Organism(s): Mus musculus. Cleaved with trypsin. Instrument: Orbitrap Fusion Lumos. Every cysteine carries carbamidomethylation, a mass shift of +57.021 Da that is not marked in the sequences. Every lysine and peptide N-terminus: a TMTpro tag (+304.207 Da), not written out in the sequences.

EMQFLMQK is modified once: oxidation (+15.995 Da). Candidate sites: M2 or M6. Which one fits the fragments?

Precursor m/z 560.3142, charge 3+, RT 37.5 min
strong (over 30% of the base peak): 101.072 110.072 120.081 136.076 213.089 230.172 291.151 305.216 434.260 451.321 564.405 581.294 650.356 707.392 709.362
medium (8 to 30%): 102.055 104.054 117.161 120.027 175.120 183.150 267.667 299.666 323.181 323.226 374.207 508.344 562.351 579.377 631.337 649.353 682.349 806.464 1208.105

The site is M2, and the peptide is written EM[Oxidation]QFLMQK. b(2) at 581.294 and b(3) at 709.362: consistent with M2, not with M6.

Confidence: confident
Assignments: 101.072 [imm. Q]; 102.055 [imm. E]; 104.054 [imm. M]; 120.081 [imm. F]; 305.216 [tag ion]; 434.260 [b(1)]; 451.321 [y(1)]; 562.351 [y(2)-NH3]; 579.377 [y(2)]; 581.294 [b(2)]; 709.362 [b(3)]; 806.464 [y(4)-NH3]